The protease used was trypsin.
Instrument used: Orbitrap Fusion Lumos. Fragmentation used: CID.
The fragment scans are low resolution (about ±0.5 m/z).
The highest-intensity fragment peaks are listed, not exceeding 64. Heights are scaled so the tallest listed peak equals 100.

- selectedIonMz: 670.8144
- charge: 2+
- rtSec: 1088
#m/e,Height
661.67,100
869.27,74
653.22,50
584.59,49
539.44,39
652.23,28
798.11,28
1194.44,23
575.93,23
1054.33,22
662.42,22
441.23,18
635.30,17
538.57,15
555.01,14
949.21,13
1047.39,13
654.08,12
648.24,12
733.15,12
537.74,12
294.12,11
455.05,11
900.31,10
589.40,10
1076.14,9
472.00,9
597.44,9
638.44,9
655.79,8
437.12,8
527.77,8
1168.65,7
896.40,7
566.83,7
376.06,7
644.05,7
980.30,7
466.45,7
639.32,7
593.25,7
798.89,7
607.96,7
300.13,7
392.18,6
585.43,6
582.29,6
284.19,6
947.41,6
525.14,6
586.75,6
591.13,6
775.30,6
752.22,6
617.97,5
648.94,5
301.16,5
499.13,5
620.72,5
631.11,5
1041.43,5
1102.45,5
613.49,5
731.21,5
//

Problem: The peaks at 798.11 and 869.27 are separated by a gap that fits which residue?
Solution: The distance between the peaks is 71.16, which fits the residue mass of alanine (A), 71.04.

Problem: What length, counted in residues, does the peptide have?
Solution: 12 residues in total.

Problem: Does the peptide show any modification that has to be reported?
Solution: No, none to report.

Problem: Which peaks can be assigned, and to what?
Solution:
294.12 y2
441.23 y3
555.01 y4
798.11 y6
869.27 y7
499.13 y8(2+)
1054.33 y9
527.77 y9(2+)
1168.65 y10
584.59 y10(2+)
635.30 y11(2+)
472.00 b5
900.31 b9
1047.39 b10
1194.44 b11
652.23 y5-17
980.30 y8-17
575.93 y10-18(2+)
455.05 b5-17
525.14 b6-18
661.67 prec-18(2+)

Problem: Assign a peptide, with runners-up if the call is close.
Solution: ATNGQAENNFFK, 99%

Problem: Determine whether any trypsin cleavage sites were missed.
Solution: It has none.

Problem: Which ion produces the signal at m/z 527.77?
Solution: The m/z 527.77 peak is y9(2+), meaning the last 9 residues (GQAENNFFK), charge 2+.

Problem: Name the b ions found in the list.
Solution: b5, b9, b10 and b11.